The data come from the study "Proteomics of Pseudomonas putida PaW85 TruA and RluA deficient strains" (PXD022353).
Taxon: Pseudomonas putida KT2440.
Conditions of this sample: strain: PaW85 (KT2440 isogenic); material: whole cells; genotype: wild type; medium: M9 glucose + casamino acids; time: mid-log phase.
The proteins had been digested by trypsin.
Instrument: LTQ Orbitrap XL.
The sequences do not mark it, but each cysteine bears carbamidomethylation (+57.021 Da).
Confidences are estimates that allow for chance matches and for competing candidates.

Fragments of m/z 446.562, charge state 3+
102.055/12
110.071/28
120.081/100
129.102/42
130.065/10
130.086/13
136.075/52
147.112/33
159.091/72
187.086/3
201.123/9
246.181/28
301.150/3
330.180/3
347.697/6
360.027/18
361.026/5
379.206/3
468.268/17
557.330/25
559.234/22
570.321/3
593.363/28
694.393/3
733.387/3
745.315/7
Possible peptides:
- KGDEEWFSIVK, probability 0.99
Elemental formula: C62H92N14O19; Theoretical neutral mass: 1336.6663 Da; Matched intensity: 67%; Bond coverage: 5 of 10; Protein: Amino-acid ABC transporter-binding protein YhdW (yhdW, Q88NB5); Residues: 234-244; Measured neutral mass: 1336.664 Da; Order not shown by the fragments: K1-D3, F7-I9
Fragment ions:
y1	147.11
y2	246.18
y5	593.36
b3	301.15
b5	559.23
b6	745.32
y1-18	129.10
y1-17	130.09
int. SI	201.12
immonium E	102.06
immonium F	120.08
immonium W	159.09